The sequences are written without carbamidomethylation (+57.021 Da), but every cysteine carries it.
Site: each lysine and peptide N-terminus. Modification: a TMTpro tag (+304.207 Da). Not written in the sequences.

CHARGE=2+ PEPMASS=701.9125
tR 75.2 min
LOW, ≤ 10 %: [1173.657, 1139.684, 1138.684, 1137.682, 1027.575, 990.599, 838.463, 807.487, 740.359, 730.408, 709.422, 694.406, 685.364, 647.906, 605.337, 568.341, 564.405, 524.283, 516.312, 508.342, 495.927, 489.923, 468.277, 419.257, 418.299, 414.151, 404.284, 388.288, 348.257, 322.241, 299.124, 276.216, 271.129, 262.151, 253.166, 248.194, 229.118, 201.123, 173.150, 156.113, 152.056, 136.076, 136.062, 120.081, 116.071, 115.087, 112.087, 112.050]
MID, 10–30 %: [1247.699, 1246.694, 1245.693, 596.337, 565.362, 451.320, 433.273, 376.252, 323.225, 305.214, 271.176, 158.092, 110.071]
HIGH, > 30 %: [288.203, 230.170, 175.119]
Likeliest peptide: AGYLEGGK (confidence 0.99)
Modifications: only the fixed ones; Elemental formula: C51[13C]14H105N11[15N]4O18; Calculated mass: 1401.8113 Da; Precursor mass error: -0.6 ppm; Bonds covered: 7 of 7; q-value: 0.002; Protein match: Serine protease 1 (PRSS1, P00760); Organism: Bos taurus; Cleavage: one end was not made by the enzyme
Peak assignments:
136.076  Imm-Y
305.214  whole tag
348.257  a1
376.252  b1
433.273  b2
451.320  y1
508.342  y2
565.362  y3
568.341  a3
596.337  b3
694.406  y4
709.422  b4
807.487  y5
838.463  b5
1027.575  y7

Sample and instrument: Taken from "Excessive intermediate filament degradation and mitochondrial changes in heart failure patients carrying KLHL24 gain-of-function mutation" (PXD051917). Sampled organism(s): Homo sapiens. enzyme=trypsin. Instrument = Orbitrap Exploris 480; fragmentation = HCD.